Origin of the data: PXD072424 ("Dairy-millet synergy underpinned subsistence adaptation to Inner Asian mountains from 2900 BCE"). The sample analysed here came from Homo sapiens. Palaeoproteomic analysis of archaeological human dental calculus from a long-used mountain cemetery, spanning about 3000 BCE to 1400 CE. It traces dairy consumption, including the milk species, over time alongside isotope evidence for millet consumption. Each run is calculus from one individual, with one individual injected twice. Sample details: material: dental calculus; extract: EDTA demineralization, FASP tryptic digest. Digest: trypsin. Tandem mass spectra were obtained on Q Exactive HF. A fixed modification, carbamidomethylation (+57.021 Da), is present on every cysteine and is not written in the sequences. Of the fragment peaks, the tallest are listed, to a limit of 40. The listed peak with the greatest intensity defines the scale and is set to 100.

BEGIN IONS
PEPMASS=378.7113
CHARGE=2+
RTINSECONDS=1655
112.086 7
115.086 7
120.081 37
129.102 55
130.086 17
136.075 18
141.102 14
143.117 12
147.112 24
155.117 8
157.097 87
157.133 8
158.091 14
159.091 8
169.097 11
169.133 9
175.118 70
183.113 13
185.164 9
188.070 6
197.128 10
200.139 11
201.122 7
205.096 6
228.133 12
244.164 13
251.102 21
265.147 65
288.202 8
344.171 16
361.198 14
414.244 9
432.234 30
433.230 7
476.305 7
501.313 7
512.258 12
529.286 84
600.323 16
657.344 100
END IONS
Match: VGAPAWR [firm, 99%]
Mods: none
Molecular formula: C35H53N11O8
Matched intensity: 71%
Protein: Tektin-like protein 1 (TEKTL1, Q8IYK2)
Protein's organism: Homo sapiens
Neutral mass: 755.408 Da
Annotation: {"112.086": "imm. R-NH3", "129.102": "a2+", "141.102": "int AP-CO", "157.097": "b2+", "158.091": "y1-NH3+", "159.091": "imm. W", "169.097": "int AP", "175.118": "y1+", "200.139": "a3+", "228.133": "b3+", "265.147": "y4++", "344.171": "y2-NH3+", "361.198": "y2+", "432.234": "y3+", "512.258": "y4-NH3+", "529.286": "y4+", "600.323": "y5+", "657.344": "y6+"}